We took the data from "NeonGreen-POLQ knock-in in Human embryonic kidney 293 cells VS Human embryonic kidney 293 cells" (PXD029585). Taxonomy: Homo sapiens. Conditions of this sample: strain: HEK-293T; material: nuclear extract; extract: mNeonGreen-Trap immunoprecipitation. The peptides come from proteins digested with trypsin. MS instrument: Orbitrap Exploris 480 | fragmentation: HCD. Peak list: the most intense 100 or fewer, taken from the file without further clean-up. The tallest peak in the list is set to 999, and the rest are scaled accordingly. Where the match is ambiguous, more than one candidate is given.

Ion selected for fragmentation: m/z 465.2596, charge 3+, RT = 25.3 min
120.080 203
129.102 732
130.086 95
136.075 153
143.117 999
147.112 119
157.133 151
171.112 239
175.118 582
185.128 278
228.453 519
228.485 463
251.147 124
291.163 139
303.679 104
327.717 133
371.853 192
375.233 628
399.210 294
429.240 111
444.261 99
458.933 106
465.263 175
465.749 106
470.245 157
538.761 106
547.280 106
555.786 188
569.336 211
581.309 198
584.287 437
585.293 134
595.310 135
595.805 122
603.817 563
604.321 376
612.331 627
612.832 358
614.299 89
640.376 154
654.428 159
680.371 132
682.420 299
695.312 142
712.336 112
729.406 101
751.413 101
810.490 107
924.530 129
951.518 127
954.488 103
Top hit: AVIREIQNASHR, 99%
Calculated mass: 1392.7586 Da; Error: -1.2 ppm; Intensity explained: 52%; Bond coverage: 9 of 11; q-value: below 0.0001; Protein: Endoplasmic reticulum transmembrane helix translocase (ATP13A1, Q9HD20); Precursor neutral mass: 1392.757 Da
Peaks accounted for: a(2) (143.117); y(10)^2 (612.331); y(1) (175.118); y(10)-NH3^2 (603.817); y(5) (584.287); y(10)-NH3^2 M+1 (604.321); y(10)^2 M+1 (612.832); b(6) (682.420); y(3) (399.210); b(2) (171.112); b(5) (569.336); y(9)^2 (555.786); a(6) (654.428); y(4) (470.245); y(6)-NH3 (695.312); y(5) M+1 (585.293); b(8) (924.530); y(6) (712.336); b(7) (810.490); y(9)-NH3^2 (547.280); y(8) (954.488)